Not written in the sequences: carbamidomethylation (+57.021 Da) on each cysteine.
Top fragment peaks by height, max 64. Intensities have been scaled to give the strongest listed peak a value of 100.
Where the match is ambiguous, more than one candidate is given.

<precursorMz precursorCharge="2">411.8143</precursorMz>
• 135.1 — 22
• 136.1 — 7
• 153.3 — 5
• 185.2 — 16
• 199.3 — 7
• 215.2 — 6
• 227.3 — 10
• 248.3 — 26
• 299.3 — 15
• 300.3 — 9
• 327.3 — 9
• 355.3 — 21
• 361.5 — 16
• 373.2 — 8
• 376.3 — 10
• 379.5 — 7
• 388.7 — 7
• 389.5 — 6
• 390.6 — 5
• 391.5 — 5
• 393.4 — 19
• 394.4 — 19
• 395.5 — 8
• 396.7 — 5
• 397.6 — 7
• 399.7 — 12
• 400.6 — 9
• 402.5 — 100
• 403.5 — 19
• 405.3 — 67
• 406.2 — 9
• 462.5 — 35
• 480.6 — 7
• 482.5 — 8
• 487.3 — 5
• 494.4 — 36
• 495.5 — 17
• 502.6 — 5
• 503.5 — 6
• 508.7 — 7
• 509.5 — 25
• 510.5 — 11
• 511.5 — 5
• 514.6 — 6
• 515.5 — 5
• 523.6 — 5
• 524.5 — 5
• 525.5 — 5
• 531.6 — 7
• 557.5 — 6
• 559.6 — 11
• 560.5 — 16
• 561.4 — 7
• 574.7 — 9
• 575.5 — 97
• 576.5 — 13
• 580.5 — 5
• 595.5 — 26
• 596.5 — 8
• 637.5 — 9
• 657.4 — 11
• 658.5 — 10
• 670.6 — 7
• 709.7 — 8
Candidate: LK(+6)IPLVK(+6)
Match confidence: high
Mods: a heavy SILAC label on K2 and a heavy SILAC label on K7
Elemental formula: C28[13C]12H75N9O8
Calculated monoisotopic mass: 821.6141 Da
Error: -0.1 ppm
Matched intensity: 35%
Protein match: Proliferation marker protein Ki-67 (MKI67, P46013)
Residues the ladder does not order: P4-V6
Fragment ions: 135.1 is y1-H2O; 153.3 is y1; 248.3 is b2; 361.5 is b3; 402.5 is p-H2O²⁺; 462.5 is y4; 575.5 is y5; 576.5 is y5 isotope; 670.6 is b6; 709.7 is y6

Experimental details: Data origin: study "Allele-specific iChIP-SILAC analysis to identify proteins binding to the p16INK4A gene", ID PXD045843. The sample was prepared from Homo sapiens. Sample conditions: strain: HCT116; material: cells; treatment: anti-FLAG immunoprecipitation (iChIP of p16INK4A locus). Cleaved with trypsin. Recorded with CID fragmentation (instrument: LTQ Orbitrap Velos). MS2 resolution: low (0.5 m/z tolerance).